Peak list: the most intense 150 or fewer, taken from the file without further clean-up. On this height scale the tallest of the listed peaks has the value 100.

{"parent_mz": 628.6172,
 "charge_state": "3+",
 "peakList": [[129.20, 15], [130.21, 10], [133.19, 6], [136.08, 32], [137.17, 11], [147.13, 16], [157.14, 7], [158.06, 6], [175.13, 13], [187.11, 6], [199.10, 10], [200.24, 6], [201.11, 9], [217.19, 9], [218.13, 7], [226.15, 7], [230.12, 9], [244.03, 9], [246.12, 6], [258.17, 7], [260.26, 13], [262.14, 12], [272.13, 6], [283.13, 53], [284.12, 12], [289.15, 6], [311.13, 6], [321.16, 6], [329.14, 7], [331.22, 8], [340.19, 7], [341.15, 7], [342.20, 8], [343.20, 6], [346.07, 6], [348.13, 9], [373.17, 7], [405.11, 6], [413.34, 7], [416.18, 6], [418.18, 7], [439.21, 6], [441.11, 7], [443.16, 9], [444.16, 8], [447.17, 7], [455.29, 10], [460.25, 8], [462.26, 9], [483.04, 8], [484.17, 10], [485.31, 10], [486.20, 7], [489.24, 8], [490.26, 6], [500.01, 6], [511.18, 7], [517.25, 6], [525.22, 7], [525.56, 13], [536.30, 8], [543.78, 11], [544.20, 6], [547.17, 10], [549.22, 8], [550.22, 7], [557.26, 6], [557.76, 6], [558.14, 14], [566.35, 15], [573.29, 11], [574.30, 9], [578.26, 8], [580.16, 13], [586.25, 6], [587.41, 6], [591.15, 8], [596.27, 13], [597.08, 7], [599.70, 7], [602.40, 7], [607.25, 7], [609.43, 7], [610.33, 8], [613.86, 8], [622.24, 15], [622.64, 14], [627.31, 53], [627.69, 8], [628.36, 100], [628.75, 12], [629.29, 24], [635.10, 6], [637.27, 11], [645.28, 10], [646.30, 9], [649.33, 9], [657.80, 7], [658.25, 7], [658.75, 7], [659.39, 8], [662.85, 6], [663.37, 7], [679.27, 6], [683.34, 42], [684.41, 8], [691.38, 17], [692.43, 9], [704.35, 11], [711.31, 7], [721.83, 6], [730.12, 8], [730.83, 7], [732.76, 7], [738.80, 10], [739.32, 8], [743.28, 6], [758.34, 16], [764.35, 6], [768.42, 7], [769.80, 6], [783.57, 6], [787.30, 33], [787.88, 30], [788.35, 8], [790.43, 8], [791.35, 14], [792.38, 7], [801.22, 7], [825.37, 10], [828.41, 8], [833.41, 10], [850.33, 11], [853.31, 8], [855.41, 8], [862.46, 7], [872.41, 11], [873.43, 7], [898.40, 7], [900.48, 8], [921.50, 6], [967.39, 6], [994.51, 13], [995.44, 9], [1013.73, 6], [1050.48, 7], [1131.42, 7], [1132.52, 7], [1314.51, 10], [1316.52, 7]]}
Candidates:
  FYPC(cam)GQHGSENFEALK	almost certain, 99%
Modified residues: carbamidomethylation on C4; Formula: C84H118N22O26S; Monoisotopic mass: 1882.8308 Da; Mass error: -0.6 ppm; Intensity explained: 16%; Bonds covered: 10 of 15; Protein: Pentapeptide repeat (Tery_0271, Q119S0); Position in protein: 793-808; Neutral mass: 1882.830 Da; Stretches of unproven order: F1-Y2, G5-Q6, G8-S9, E10-F12
Annotation:
136.08	Imm-Y
147.13	y_1
260.26	y_2
283.13	a_2
311.13	b_2
331.22	y_3
460.25	y_4
566.35	y_10(2+)
738.80	y_13(2+)
787.30	y_14(2+)
850.33	y_7
994.51	y_9
995.44	y_9 iso1
1131.42	y_10
1132.52	y_10 iso1
1316.52	y_12

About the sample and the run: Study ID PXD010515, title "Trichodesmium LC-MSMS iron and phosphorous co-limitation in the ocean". The sample material stems from Trichodesmium erythraeum IMS101. Recorded for this sample: strain: IMS101. The protease here was trypsin. Note that the instrument was Orbitrap Fusion. Low-resolution MS/MS; allow 0.5 m/z on fragment masses.